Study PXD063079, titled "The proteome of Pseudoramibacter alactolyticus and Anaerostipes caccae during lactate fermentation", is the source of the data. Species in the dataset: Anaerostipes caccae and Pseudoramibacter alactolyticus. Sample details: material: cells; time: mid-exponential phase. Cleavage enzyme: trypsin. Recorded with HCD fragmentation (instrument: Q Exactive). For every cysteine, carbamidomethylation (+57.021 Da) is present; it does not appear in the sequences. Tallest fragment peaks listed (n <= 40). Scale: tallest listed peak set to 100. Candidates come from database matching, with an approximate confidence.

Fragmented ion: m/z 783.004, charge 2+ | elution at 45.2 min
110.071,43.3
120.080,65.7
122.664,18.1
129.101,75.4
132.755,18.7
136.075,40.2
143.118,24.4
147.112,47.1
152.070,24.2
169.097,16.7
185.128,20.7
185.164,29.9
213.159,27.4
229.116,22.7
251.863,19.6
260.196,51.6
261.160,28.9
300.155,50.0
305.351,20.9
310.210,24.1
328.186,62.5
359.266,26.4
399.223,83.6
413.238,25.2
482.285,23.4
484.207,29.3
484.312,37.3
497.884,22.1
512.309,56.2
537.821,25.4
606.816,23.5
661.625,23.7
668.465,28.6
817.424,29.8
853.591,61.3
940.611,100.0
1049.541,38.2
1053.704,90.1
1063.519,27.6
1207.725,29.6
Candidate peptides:
* VIDALLSGKPVIVLK [99%]
Modified residues: none; Monoisotopic mass: 1563.9964 Da; Share of listed intensity explained: 61%; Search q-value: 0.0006; Protein: Ethanolamine utilization protein (HMP0721_1626, E6MI93); Protein positions: 111-125; Residues whose order the peaks leave open: V1-I2, G8-K9, P10-I12
Peak identities: 940.611 is y9 | 1053.704 is y10 | 399.223 is b4 | 129.101 is y1-H2O | 328.186 is b3 | 853.591 is y8 | 512.309 is b5 | 260.196 is y2 | 300.155 is internal-IDA | 147.112 is y1 | 484.312 is a5 | 185.164 is a2 | 668.465 is y6 | 213.159 is b2 | 359.266 is y3 | 413.238 is internal-IDAL | 310.210 is internal-PVI | 229.116 is internal-ID | 185.128 is internal-AL